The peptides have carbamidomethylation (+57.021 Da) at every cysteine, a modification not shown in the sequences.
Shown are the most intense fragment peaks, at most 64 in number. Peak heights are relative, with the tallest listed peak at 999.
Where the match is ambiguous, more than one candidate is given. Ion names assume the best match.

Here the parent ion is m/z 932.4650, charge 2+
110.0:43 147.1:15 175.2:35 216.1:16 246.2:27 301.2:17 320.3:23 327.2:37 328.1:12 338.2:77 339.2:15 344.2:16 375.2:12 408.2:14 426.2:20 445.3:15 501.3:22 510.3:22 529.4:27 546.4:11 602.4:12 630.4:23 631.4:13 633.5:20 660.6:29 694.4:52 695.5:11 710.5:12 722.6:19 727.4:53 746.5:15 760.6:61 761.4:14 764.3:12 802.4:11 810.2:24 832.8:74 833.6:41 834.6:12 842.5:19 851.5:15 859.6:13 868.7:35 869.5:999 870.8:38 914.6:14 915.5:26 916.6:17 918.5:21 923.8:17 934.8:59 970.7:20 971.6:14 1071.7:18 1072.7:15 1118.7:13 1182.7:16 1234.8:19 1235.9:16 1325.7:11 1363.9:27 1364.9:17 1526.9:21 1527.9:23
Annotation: b3 338.2 | b14²⁺ 760.6 | imm. H 110.0 | y2 246.2 | y6-NH3 529.4 | y13 1363.9 | b3-H2O 320.3 | b5 630.4 | y14+i 1527.9 | b4 501.3 | y14 1526.9 | y7 633.5 | y10 970.7 | y13+i 1364.9 | y10+i 971.6 | b5+i 631.4 | y6 546.4
Interpretation: SLHYEYTHSLSSGGVVK [99%]
Modifications: none
Chemical formula: C83H126N22O27
Calculated monoisotopic mass: 1862.9163 Da
Matched intensity: 19%
Backbone bonds with an ion: 8 of 16
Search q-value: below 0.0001
Source protein: Transmembrane protein (TGME49_289360, S8EWW9)
Species: Toxoplasma gondii
Neutral mass: 1862.915 Da

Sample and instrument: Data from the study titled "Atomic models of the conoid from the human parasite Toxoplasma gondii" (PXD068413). The specimen is from Toxoplasma gondii. Protease for the digest: trypsin. Spectra were acquired on Orbitrap Eclipse. MS2 resolution: low (0.5 m/z tolerance).